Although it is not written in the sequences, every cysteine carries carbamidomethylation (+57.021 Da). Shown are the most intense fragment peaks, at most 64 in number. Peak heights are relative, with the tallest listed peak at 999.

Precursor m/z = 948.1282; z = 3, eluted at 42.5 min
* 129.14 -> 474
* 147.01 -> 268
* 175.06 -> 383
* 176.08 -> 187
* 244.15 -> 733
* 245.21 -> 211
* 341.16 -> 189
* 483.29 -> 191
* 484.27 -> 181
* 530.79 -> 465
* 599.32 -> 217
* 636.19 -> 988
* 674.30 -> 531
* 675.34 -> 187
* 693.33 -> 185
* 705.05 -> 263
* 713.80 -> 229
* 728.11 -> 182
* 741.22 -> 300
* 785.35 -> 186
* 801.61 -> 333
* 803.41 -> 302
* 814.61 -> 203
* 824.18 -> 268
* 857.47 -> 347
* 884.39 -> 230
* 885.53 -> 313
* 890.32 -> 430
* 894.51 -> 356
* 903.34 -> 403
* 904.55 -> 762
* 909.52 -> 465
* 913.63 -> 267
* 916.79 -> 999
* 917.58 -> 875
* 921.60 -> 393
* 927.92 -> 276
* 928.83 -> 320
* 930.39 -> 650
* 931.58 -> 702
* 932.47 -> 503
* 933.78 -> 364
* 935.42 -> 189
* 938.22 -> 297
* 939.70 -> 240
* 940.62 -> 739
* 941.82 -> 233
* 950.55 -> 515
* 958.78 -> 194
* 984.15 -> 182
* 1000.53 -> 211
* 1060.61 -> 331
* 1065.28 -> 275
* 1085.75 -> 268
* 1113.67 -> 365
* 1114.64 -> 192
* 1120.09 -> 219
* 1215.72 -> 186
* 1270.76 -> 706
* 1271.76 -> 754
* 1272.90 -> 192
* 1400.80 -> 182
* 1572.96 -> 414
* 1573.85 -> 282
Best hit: ATGALREDIGETQTEPLKEEPSEEGR
Probability correct: 90%
Chemical formula: C117H192N34O48
Precursor error: -0.0 ppm
Share of listed intensity explained: 35%
Backbone bonds with an ion: 10 of 25
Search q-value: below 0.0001
Precursor neutral mass: 2841.363 Da
Order taken from the database: A1-A4, L5-D8, T12-E15, P16-L17, K18-E19, P21-G25
Annotated peaks: 636.19 [y11++], 1271.76 [y22++], 1270.76 [y11], 930.39 [y16++], 674.30 [y6], 530.79 [y9++], 909.52 [b9-H2O], 890.32 [b25+++], 1572.96 [b15], 175.06 [y1], 1113.67 [b11], 1060.61 [y9], 803.41 [y7], 1573.85 [b15 M+1], 713.80 [b14-H2O++ or b14-NH3++], 814.61 [b8], 958.78 [y17++], 1114.64 [b11 M+1], 675.34 [y6 M+1], 785.35 [y7-H2O or b22+++]

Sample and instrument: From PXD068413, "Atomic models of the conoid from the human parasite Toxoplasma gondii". Biological source: Toxoplasma gondii. Cryo-EM structures of the Toxoplasma gondii conoid complexes were determined and conoid proteins identified. Proteomics of isolated conoid preparations (gel-separated, pooled sections) supported protein identification; a single run is deposited. Digestion enzyme: trypsin. Acquired on Orbitrap Eclipse. Fragment masses are of low resolution, good to about 0.5 m/z.